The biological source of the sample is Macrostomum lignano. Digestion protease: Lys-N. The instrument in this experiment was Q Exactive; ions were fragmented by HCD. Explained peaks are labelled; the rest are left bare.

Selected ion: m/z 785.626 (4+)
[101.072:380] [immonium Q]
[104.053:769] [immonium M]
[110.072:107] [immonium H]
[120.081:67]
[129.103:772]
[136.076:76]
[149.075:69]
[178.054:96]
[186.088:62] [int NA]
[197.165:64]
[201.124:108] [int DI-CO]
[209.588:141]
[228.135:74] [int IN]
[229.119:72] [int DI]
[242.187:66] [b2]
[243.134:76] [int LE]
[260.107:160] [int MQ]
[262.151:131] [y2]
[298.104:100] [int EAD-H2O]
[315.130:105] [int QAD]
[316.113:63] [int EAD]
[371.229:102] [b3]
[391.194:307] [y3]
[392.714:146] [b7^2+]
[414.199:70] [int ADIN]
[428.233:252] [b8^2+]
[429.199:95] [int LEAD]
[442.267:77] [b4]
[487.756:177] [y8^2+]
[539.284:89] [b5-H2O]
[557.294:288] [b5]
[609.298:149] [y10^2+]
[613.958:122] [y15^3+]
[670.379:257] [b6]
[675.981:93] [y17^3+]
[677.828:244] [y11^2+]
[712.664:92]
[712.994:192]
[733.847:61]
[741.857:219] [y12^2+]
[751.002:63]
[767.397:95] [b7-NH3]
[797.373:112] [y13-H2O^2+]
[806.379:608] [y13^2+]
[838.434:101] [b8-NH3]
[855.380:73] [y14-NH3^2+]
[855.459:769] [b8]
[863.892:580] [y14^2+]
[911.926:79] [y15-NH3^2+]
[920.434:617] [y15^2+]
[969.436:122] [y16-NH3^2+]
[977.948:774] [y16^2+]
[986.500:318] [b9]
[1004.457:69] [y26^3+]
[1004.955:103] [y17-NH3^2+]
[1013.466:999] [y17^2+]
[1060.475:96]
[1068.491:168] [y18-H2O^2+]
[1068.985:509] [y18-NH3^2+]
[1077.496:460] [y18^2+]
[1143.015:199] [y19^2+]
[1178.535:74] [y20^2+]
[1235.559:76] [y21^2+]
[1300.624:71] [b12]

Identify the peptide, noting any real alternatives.
  KLEADINAMQADLDEQHNEVRQAEERS [near certain]

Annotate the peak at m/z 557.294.
m/z 557.294 = b5; the first 5 residues (KLEAD), charge 1+.